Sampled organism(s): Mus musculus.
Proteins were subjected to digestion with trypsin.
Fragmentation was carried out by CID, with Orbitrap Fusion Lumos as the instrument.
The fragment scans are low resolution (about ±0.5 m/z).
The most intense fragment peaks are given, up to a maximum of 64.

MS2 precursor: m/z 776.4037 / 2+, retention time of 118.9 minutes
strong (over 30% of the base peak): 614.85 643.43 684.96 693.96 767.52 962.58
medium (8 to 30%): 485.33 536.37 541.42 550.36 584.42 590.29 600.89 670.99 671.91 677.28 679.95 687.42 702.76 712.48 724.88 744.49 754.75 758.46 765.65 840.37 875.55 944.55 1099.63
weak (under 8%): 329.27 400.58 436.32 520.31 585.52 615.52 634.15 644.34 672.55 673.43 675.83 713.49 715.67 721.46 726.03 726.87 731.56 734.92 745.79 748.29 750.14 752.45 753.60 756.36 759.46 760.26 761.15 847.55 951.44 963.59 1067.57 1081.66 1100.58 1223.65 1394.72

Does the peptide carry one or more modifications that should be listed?
Yes, record a TMT 6/10/11-plex tag on the N-terminus.

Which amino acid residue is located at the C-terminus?
F (phenylalanine).

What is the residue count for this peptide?
It has 12 residues.

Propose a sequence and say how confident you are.
[+229.1629]-VGVVQYSHEGTF
Posterior probability: 0.99

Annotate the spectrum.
[(329.27, "b1"), (485.33, "b3"), (550.36, "b8(2+)"), (584.42, "b4"), (585.52, "b4 M+1"), (590.29, "y5"), (614.85, "b9(2+)"), (643.43, "b10(2+)"), (677.28, "y6"), (684.96, "b11-18(2+)"), (693.96, "b11(2+)"), (712.48, "b5"), (713.49, "b5 M+1"), (767.52, "precursor-18(2+)"), (840.37, "y7"), (847.55, "a6"), (875.55, "b6"), (944.55, "b7-18"), (951.44, "y8-17"), (962.58, "b7"), (963.59, "b7 M+1"), (1067.57, "y9"), (1081.66, "b8-18"), (1099.63, "b8"), (1100.58, "b8 M+1"), (1223.65, "y11")]

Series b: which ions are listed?
b1, b3, b4, b5, b6, b7, b8, b9, b10 and b11.

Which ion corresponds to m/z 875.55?
The peak at m/z 875.55 is the ion b6, which here means the first 6 residues (VGVVQY), charge 1+.

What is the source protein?
Collagen alpha-2(VI) chain (Col6a2, Q02788), residues 675 to 686.

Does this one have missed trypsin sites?
Count: 0.